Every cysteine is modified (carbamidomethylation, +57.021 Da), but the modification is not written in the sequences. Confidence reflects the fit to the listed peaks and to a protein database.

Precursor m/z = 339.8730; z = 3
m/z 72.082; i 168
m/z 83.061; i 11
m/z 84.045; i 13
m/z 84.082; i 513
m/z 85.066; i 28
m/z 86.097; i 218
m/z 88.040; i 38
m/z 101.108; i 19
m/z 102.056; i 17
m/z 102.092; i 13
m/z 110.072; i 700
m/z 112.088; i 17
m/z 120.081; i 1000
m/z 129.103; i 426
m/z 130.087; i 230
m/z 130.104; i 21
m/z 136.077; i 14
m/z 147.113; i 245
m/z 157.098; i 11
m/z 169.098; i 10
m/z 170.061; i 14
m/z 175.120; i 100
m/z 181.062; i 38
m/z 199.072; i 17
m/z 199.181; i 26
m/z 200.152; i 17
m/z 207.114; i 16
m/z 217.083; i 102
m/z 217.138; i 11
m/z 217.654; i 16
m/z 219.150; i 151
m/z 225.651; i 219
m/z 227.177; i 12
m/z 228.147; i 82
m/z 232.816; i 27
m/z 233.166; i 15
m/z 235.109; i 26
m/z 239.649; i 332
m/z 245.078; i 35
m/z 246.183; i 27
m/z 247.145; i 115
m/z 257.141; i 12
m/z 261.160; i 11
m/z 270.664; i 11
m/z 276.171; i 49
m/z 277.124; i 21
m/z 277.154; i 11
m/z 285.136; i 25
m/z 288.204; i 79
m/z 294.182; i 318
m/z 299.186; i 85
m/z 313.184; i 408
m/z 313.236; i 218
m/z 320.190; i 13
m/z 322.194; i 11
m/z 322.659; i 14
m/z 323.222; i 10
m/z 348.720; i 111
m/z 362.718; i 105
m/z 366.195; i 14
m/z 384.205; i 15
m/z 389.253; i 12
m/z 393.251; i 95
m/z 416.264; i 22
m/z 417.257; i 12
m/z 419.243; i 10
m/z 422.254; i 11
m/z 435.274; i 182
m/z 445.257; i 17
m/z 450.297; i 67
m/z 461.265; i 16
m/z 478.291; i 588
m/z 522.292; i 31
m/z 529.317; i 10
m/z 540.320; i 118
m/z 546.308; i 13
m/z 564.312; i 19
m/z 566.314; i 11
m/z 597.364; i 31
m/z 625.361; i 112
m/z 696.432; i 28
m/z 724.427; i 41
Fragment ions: 147.113 = y1 +K | 294.182 = y2 +F | 393.251 = y3 +V | 540.320 = y4 +F | 270.664 = y4++ | 228.147 = b2 +RA | 478.291 = b4 +LH | 239.649 = b4++ | 625.361 = b5 +F | 313.184 = b5++ | 724.427 = b6 +V | 362.718 = b6++ | 129.103 = y1-H2O | 130.087 = y1-NH3 | 276.171 = y2-H2O | 277.154 = y2-NH3 | 323.222 = b3-H2O | 461.265 = b4-NH3 | 200.152 = a2 | 313.236 = a3 | 450.297 = a4 | 597.364 = a5 | 696.432 = a6 | 219.150 = internal-FV-CO | 247.145 = internal-FV | 257.141 = internal-HF-CO | 285.136 = internal-HF | 384.205 = internal-HFV | 72.082 = Imm-V | 84.082 = Imm-K-NH3 | 86.097 = Imm-L/I | 101.108 = Imm-K | 110.072 = Imm-H | 112.088 = Imm-R-NH3 | 120.081 = Imm-F | 130.104 = y1-H2O iso1
Possible identities:
- RALHFVFK: almost certain, 99%
Modified residues: none; Molecular formula: C50H76N14O9; Bond coverage: 5 of 7; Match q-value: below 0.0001; Taxon: Homo sapiens

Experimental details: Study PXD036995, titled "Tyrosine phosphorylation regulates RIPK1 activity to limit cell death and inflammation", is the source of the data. Organism(s): Homo sapiens. Recorded for this sample: strain: HEK293T; material: cells; genotype: overexpression of Flag-tagged human RIPK1; treatment: anti-Flag pull-down of Flag-RIPK1; extract: anti-Flag immunoprecipitate, in-gel tryptic digest. Protease used: trypsin. Acquisition details: instrument Orbitrap Fusion, fragmentation HCD.